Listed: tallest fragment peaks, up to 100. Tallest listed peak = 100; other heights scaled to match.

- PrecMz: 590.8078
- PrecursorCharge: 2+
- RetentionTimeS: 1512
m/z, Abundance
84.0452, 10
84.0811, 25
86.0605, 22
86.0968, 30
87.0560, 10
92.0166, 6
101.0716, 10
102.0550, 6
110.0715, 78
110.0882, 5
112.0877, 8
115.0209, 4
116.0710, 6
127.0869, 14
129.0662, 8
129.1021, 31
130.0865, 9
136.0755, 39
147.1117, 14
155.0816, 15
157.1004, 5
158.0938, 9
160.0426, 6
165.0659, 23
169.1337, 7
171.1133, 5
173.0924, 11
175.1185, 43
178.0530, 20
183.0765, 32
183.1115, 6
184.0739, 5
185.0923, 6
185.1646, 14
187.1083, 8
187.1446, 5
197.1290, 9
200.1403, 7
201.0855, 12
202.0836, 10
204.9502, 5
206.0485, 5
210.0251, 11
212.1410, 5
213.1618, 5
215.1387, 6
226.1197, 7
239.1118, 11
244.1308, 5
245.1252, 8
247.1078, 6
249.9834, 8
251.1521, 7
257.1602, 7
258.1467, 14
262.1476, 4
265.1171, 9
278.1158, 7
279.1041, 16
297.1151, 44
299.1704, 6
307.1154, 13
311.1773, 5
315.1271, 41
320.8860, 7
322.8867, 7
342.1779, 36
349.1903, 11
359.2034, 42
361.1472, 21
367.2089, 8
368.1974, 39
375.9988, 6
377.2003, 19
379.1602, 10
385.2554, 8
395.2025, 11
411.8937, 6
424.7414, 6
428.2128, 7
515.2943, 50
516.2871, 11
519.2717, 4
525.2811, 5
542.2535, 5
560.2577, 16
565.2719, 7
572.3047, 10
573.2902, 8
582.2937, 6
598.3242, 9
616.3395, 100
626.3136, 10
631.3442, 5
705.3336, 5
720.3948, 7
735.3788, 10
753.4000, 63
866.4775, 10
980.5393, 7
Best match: (+42.01)-ASNLHTGVPSR
Certainty: good, 90%
Modifications: acetylation on the N-terminus; Elemental formula: C49H81N17O17; Precursor error: +1.2 ppm; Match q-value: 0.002; Species: Mus musculus; Order taken from the database: A1-S2, G7-V8
Explained peaks: 86.06 -> a1+, 86.10 -> L/I immonium, 87.06 -> N immonium, 110.07 -> H immonium, 112.09 -> R-NH3 immonium, 158.09 -> y1-NH3+, 169.13 -> internal VP-CO, 173.09 -> a2+, 175.12 -> y1+, 183.08 -> b2-H2O+, 185.09 -> internal PS, 197.13 -> internal VP, 201.09 -> b2+, 202.08 -> internal SN, 239.11 -> internal HT, 245.13 -> y2-NH3+, 258.15 -> y5++, 262.15 -> y2+, 297.12 -> b3-H2O+, 315.13 -> b3+, 342.18 -> y3-NH3+, 359.20 -> y3+, 368.20 -> y7-H2O++, 377.20 -> y7++, 395.20 -> internal HTGV, 424.74 -> y8-H2O++, 428.21 -> b4+, 515.29 -> y5+, 525.28 -> y10-H2O++, 565.27 -> b5+, 582.29 -> parent-NH3++, 598.32 -> y6-H2O+, 616.34 -> y6+, 705.33 -> b7-H2O+, 735.38 -> y7-H2O+, 753.40 -> y7+, 866.48 -> y8+, 980.54 -> y9+

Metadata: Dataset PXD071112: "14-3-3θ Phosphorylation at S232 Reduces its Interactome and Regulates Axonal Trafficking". This one is from Mus musculus. Sample conditions: material: cerebral cortex; genotype: 14-3-3θ S232A knock-in; sex: male; time: 3 months of age; extract: anti-14-3-3θ immunoprecipitation. Proteolysis was carried out with trypsin. Spectra were recorded on LTQ Orbitrap Velos using HCD fragmentation.